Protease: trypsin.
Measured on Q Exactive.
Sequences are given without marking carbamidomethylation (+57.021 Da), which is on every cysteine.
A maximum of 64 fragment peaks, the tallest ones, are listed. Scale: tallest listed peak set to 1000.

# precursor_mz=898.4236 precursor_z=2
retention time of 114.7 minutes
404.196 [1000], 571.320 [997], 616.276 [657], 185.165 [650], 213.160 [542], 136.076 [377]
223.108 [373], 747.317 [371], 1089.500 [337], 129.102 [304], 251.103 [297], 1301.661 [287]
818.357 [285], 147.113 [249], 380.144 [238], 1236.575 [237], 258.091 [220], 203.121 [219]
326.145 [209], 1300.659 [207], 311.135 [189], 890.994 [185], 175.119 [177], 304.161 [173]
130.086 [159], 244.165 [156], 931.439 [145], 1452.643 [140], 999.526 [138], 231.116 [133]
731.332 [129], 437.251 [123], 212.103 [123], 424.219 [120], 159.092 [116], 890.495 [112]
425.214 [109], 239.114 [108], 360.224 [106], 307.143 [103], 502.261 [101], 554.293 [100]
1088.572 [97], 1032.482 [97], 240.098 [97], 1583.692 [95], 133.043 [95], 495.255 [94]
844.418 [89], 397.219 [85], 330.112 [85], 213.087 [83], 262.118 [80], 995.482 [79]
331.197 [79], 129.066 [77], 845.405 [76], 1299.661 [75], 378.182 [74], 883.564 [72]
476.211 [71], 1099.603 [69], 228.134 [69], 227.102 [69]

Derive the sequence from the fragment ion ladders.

Precursor at m/z 898.4236 and 2+, hence neutral mass 1794.833 Da.

y ladder (C-terminus first), start = water + proton (19.018):
y1 147.113: +128.095 = K
y2 307.143: +160.030 = C(+57.02)
y3 404.196: +97.053 = P
y5 616.276: +212.080 = a gap (could be D + P, in either order)
y6 747.317: +131.041 = M
y7 818.357: +71.040 = A
y8 931.439: +113.082 = L/I
y9 1032.482: +101.043 = T
y10 1089.500: +57.018 = G
y11 1236.575: +147.075 = F
y13 1452.643: +216.068 = a gap (could be D + T, or E + S, in either order)
y14 1583.692: +131.049 = M
Gap between the last y ion and the whole peptide (MH+): 212.15 = a gap (could be L/I + V, in either order)

Sequence with mass gaps: [212.15 Da]M[216.068 Da]FGTLAM[212.080 Da]PCK. I and L are not distinguished.

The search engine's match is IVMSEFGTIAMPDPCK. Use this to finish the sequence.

212.15 Da is IV, whose residues add up to 212.152.
216.068 Da is SE, whose residues add up to 216.075.
212.080 Da is PD, whose residues add up to 212.080.
Peptide mass: 1794.835 Da (calculated).

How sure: 0.99
Fragment ions: {"129.102": "y1-H2O", "130.086": "y1-NH3", "133.043": "immonium C(cam)", "147.113": "y1", "185.165": "a2", "213.160": "b2", "307.143": "y2", "404.196": "y3", "616.276": "y5", "747.317": "y6", "818.357": "y7", "931.439": "y8", "1032.482": "y9", "1089.500": "y10", "1236.575": "y11", "1452.643": "y13", "1583.692": "y14"}